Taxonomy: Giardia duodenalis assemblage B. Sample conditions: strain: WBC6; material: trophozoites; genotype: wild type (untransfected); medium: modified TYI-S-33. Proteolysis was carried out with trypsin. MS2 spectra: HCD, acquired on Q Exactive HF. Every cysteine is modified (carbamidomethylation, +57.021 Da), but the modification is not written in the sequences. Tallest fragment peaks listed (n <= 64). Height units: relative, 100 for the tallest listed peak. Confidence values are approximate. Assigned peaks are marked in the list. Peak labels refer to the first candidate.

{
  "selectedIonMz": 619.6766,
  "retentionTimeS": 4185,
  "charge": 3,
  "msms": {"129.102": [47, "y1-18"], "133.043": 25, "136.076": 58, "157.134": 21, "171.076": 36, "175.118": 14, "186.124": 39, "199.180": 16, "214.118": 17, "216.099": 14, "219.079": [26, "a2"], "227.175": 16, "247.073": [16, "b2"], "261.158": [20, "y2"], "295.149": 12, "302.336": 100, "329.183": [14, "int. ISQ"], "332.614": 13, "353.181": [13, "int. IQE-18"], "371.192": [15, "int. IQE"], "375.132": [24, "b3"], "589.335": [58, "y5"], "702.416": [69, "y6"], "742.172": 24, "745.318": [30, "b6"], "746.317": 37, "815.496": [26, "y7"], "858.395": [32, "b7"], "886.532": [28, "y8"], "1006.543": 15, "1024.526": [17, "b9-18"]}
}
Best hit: DMQIQELLAIISQLNK
Match confidence: 99%
Alternative assignments: none
Calculated monoisotopic mass: 1856.0077 Da
Precursor mass error: +0.1 ppm
Bond coverage: 9 of 15
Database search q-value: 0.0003